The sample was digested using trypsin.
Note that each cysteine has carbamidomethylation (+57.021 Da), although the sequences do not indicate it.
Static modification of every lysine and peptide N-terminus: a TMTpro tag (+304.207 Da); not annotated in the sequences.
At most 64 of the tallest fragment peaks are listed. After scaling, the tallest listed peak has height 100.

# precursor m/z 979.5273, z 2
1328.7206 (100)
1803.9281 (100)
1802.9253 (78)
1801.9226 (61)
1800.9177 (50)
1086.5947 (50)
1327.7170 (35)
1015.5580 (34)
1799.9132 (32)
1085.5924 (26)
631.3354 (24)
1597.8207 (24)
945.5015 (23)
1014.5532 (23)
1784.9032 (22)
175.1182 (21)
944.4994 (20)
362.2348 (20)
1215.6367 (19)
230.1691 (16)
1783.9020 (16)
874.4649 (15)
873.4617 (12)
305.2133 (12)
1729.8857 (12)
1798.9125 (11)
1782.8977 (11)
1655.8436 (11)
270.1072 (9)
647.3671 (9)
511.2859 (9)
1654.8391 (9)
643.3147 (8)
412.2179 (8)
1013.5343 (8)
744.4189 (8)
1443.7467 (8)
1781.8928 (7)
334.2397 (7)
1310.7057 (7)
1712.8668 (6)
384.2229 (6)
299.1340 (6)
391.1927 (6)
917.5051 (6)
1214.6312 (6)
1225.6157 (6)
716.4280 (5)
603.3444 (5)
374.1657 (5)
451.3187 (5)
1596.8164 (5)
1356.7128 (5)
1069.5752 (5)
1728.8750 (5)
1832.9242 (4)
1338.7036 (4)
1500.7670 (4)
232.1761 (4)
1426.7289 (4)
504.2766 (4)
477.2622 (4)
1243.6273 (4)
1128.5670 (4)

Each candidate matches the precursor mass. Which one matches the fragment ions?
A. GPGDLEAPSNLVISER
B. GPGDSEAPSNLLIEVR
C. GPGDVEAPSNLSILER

A.

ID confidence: 99%
Explained peaks:
mz,ion
1327.72,y12
1085.59,y10
631.34,b4
945.50,b7 isotope
1014.55,y9
175.12,y1
944.50,b7
362.23,b1
873.46,b6
305.21,cleaved tag
270.11,internal PGD
511.29,internal PSNLV
412.22,internal PSNL
744.42,b5
334.24,a1
299.13,internal PSN
391.19,y3
917.51,y8
1214.63,y11
716.43,y6
603.34,y5
374.17,y3-NH3
1596.82,y15
504.28,y4